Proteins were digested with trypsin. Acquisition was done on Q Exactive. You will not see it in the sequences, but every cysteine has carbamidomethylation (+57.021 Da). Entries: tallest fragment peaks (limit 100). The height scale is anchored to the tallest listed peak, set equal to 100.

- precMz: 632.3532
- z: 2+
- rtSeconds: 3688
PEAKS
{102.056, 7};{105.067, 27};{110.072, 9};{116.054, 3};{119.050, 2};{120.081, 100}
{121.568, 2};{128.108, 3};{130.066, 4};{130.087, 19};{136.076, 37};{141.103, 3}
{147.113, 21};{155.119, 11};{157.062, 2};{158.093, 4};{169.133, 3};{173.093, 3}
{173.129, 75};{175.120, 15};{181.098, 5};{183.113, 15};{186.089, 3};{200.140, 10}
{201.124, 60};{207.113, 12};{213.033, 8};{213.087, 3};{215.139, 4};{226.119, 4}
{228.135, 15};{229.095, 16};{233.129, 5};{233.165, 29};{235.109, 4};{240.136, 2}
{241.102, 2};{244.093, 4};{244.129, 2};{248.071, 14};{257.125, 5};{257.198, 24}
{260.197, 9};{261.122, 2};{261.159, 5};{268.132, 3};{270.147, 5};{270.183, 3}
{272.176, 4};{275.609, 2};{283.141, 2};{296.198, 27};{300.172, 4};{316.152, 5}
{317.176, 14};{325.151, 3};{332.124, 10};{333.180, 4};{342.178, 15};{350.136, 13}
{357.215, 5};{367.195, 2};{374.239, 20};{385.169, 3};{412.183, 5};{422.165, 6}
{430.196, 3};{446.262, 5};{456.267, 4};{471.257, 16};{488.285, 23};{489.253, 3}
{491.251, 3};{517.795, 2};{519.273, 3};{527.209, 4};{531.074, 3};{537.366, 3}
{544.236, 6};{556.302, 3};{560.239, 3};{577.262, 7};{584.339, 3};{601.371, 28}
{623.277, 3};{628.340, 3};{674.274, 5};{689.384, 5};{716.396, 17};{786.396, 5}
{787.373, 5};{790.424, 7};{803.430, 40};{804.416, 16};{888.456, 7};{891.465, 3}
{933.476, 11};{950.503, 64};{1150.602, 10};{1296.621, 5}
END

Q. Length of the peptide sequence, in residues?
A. 11 residues long.

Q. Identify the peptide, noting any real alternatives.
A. ISIFSDLNNLK
Probability correct: 0.99

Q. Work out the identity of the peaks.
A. 147.113 = y1, 260.197 = y2, 374.239 = y3, 488.285 = y4, 601.371 = y5, 716.396 = y6, 803.430 = y7, 950.503 = y8, 1150.602 = y10, 201.124 = b2, 130.087 = y1-NH3, 357.215 = y3-NH3, 471.257 = y4-NH3, 584.339 = y5-NH3, 786.396 = y7-NH3, 933.476 = y8-NH3, 183.113 = b2-H2O, 296.198 = b3-H2O, 173.129 = a2, 200.140 = int LN-CO, 207.113 = int FS-CO, 228.135 = int LN, 229.095 = int NN, 233.165 = int IF-CO, 235.109 = int FS, 261.159 = int IF, 316.152 = int SDL, 332.124 = int FSD-H2O, 342.178 = int LNN, 350.136 = int FSD, 430.196 = int SDLN, 120.081 = imm F

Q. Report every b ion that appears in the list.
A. b2.

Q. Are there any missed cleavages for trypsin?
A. The peptide contains none.

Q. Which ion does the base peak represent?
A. m/z: 120.081 | Ion: imm F | Description: the immonium ion of phenylalanine